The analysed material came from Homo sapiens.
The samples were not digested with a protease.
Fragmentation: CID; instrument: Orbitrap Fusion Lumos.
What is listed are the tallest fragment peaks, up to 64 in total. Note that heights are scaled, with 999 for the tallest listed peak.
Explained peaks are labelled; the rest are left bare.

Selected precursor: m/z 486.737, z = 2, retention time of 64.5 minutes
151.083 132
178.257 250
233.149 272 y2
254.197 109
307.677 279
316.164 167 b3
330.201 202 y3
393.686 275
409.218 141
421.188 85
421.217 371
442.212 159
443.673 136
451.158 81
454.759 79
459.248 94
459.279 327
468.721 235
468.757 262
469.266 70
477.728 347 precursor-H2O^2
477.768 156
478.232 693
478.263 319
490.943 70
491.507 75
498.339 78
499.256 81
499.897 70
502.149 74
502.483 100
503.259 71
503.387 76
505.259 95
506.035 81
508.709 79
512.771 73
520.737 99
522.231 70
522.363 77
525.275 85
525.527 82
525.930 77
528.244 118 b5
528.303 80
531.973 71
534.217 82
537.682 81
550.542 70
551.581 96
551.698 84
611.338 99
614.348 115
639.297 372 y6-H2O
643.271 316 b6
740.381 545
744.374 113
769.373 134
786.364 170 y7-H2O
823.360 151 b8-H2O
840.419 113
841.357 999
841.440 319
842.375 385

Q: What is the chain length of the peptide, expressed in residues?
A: The peptide has 9 residues.

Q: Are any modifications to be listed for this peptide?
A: None.

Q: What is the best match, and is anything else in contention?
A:
#1 APFPDDPTL [99%]

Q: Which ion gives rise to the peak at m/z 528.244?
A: Peak m/z 528.244 -> b5: the first 5 residues (APFPD), charge 1+.

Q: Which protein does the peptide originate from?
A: Astrotactin-1 (ASTN1, O14525), residues 677 to 685.

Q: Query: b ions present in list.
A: b3, b5 and b6.